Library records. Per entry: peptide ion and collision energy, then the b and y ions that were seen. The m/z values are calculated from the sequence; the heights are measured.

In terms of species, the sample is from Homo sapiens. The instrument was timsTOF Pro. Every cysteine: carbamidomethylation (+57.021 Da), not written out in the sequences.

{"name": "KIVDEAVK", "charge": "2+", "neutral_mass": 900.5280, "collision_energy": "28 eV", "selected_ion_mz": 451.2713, "masses": [317.218, 446.261, 456.282, 561.288, 585.324, 656.361, 660.356, 755.430, 773.440], "heights": [38, 34, 23, 100, 23, 46, 77, 60, 42], "ann": ["y3", "y4", "b4", "y5", "b5", "b6", "y6", "b7", "y7"]}

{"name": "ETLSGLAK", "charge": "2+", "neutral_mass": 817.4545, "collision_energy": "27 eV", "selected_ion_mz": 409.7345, "masses": [218.150, 388.255, 475.287, 588.372, 689.419], "heights": [88, 100, 79, 70, 52], "ann": ["y2", "y4", "y5", "y6", "y7"]}

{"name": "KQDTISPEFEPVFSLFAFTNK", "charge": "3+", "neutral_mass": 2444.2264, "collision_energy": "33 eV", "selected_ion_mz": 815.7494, "masses": [362.203, 450.227, 580.309, 586.320, 635.845, 636.809, 673.352, 700.366, 727.377, 759.877, 840.461, 899.447, 927.493, 933.470, 968.988, 1046.515, 1074.562, 1173.630, 1175.558, 1371.679], "heights": [87, 58, 65, 65, 88, 62, 39, 60, 38, 100, 42, 44, 19, 82, 77, 58, 56, 54, 65, 46], "ann": ["y3", "b8++", "y5", "b5", "y11++", "b11++", "b6", "y12++", "y6", "b13++", "y7", "b8", "y8", "b16++", "b17++", "b9", "y9", "y10", "b10", "b12"]}

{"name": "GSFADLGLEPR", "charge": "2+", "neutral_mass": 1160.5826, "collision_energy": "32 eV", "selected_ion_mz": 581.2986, "masses": [272.172, 571.320, 684.404, 799.431, 870.468, 890.425], "heights": [71, 100, 51, 16, 50, 42], "ann": ["y2", "y5", "y6", "y7", "y8", "b9"]}

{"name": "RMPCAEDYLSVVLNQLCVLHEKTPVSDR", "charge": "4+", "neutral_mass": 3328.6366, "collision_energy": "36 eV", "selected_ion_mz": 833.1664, "masses": [430.673, 512.205, 545.232, 612.263, 616.269, 711.331, 745.312, 860.339, 898.460, 1004.536, 1023.402, 1097.586, 1136.486, 1235.660], "heights": [50, 75, 50, 70, 58, 70, 53, 82, 61, 41, 30, 100, 47, 68], "ann": ["b7++", "b8++", "b4", "b10++", "b5", "b12++", "b6", "b7", "y15++", "y17++", "b8", "y19++", "b9", "y21++"]}

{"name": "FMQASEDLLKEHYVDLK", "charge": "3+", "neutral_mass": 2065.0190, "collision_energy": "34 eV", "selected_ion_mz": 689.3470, "masses": [260.197, 279.116, 375.224, 407.175, 474.292, 478.212, 516.280, 572.822, 629.364, 637.356, 686.877, 751.398, 774.414, 794.914, 796.874, 809.313, 830.433, 894.462, 903.457, 903.922, 922.398, 959.983, 960.464, 1031.552, 1035.482, 1144.636, 1257.720], "heights": [17, 29, 22, 61, 17, 25, 17, 30, 40, 43, 24, 42, 9, 70, 32, 8, 100, 47, 33, 25, 8, 27, 32, 23, 20, 28, 7], "ann": ["y2", "b2", "y3", "b3", "y4", "b4", "y8++", "y9++", "y10++", "y5", "y11++", "y12++", "y6", "y13++", "b13++", "b7", "y14++", "y15++", "y7", "b15++", "b8", "y16++", "b16++", "y8", "b9", "y9", "y10"]}

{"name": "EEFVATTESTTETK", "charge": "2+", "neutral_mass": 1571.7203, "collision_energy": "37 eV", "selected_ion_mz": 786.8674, "masses": [406.161, 478.251, 576.266, 579.298, 778.362, 795.373, 896.421, 997.468, 1068.505, 1167.574, 1314.642], "heights": [86, 64, 100, 55, 71, 57, 71, 60, 41, 45, 37], "ann": ["b3", "y4", "b5", "y5", "b7", "y7", "y8", "y9", "y10", "y11", "y12"]}

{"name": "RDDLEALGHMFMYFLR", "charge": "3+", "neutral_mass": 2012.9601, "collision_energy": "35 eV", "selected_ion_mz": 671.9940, "masses": [387.162, 435.271, 500.246, 504.246, 504.249, 569.769, 572.775, 598.335, 629.289, 693.346, 700.326, 729.375, 813.410, 814.410, 870.432, 876.444, 1007.484, 1007.490, 1144.543, 1201.565], "heights": [61, 27, 24, 51, 33, 64, 53, 49, 25, 41, 40, 41, 75, 47, 46, 100, 34, 20, 39, 36], "ann": ["b3", "y3", "b4", "y7++", "b9++", "b10++", "y8++", "y4", "b5", "y11++", "b6", "y5", "b7", "y13++", "b8", "y6", "y7", "b9", "y8", "y9"]}

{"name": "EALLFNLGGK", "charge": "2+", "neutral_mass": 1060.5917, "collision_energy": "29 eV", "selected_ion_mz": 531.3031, "masses": [261.156, 314.171, 374.240, 488.283, 635.351, 688.366, 748.435, 861.519, 932.556], "heights": [75, 45, 45, 100, 100, 81, 74, 44, 55], "ann": ["y3", "b3", "y4", "y5", "y6", "b6", "y7", "y8", "y9"]}